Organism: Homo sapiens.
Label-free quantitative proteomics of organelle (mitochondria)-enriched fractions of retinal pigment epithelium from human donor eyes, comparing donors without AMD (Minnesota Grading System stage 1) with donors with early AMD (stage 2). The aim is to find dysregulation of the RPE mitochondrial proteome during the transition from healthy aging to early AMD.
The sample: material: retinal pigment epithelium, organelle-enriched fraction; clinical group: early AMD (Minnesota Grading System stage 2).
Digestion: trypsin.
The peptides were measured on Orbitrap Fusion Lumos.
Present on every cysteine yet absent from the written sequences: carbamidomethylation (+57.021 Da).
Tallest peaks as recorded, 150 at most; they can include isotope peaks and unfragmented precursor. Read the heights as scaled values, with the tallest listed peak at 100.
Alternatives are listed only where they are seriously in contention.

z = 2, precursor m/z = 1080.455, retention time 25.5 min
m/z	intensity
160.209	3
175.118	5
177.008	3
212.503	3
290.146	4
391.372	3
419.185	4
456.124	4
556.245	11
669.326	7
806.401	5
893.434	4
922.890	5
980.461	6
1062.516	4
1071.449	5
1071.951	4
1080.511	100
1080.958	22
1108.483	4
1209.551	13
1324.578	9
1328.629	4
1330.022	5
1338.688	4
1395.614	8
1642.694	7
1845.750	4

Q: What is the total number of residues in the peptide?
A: Number of residues: 18.

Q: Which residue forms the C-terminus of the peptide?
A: Arginine (R)

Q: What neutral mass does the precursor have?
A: (m/z − 1.00728) × 2 = 2158.895 Da.

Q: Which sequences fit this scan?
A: {"WETTSCADTQSSHLHEDR": "99%"}

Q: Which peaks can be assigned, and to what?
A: 1209.55 = y10 | 556.25 = y4 | 1324.58 = y11 | 1395.61 = y12 | 1642.69 = y14 | 669.33 = y5 | 980.46 = y8 | 922.89 = y16^2 | 806.40 = y6 | 175.12 = y1 | 1071.45 = precursor-18^2 | 893.43 = y7 | 1071.95 = precursor-18^2 M+1 | 290.15 = y2 | 419.19 = y3

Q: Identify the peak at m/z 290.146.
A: m/z 290.146: y2, the last 2 residues (DR), charge 1+.